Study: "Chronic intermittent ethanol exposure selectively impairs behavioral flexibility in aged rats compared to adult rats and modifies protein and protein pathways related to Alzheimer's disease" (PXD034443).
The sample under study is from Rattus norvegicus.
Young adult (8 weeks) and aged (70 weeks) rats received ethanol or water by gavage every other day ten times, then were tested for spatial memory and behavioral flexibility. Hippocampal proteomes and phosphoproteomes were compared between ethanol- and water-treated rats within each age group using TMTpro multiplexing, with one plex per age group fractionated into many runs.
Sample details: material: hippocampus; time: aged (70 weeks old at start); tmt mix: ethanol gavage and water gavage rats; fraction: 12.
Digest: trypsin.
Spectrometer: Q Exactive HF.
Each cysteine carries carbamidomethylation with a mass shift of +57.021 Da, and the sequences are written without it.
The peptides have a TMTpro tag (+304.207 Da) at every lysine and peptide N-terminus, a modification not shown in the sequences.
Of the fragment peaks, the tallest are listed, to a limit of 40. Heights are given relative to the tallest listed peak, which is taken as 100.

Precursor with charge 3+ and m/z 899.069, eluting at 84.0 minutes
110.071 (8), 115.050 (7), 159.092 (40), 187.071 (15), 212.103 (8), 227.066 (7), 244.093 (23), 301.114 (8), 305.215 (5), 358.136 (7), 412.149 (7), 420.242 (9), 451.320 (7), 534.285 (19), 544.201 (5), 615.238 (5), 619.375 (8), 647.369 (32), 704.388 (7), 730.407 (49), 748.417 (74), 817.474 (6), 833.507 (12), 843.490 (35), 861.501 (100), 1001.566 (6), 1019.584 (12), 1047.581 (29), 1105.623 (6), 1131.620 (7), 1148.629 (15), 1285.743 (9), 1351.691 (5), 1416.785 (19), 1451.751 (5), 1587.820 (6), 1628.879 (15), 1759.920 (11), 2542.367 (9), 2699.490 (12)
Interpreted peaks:
mz,ion
244.093,y2 +E(-h2o)N
301.114,y3 +G
358.136,y4 +G
544.201,y6 +GE
615.238,y7 +A
420.242,b1 +D
534.285,b2 +N
647.369,b3 +L
748.417,b4 +T
861.501,b5 +L
1047.581,b6 +W
1148.629,b7 +T
115.050,y1-H2O
227.066,y2-NH3
730.407,b4-H2O
843.490,b5-H2O
619.375,a3
833.507,a5
1019.584,a6
187.071,GE internal
159.092,immonium W
305.215,cleaved tag
Shortlist:
#1 DNLTLWTSDTQGDEAEAGEGGE(-h2o)N: 80%
#2 another sequence or form: 20%